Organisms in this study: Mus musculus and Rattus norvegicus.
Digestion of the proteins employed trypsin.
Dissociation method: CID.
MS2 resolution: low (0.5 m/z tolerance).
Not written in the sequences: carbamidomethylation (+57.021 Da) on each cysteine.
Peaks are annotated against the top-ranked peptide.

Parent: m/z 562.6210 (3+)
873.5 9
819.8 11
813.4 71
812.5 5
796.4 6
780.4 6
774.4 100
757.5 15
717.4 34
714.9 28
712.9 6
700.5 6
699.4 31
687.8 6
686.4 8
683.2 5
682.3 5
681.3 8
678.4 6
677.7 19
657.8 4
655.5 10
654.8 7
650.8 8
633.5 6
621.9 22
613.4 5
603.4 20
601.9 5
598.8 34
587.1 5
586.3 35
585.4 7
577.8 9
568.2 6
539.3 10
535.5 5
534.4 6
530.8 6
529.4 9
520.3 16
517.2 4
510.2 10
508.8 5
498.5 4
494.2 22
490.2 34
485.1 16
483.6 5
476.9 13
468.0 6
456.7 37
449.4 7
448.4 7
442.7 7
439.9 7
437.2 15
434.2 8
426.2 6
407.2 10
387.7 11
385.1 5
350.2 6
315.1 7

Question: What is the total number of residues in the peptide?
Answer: 15 amino acid residues.

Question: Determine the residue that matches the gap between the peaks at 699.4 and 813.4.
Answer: Peak-to-peak difference 114.0; matches asparagine (N), residue mass 114.0.

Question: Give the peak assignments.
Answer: {"490.2": "y4", "603.4": "y5 +I", "717.4": "y6 +N", "774.4": "y7 +G", "387.7": "y7(2+)", "873.5": "y8 +V", "437.2": "y8(2+)", "494.2": "y9(2+) +N", "686.4": "y13(2+)", "315.1": "b2 +WQ", "699.4": "b6", "813.4": "b7 +N", "407.2": "b7(2+)", "456.7": "b8(2+) +V", "598.8": "b11(2+) +GNI", "712.9": "b13(2+) +NN", "681.3": "b6-H2O", "485.1": "b9(2+) or y9-H2O(2+)", "586.3": "b5 or y11(2+)", "700.5": "b6 M+1"}

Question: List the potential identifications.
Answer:
  WQVTAINVGNINNDK (confidence 0.99)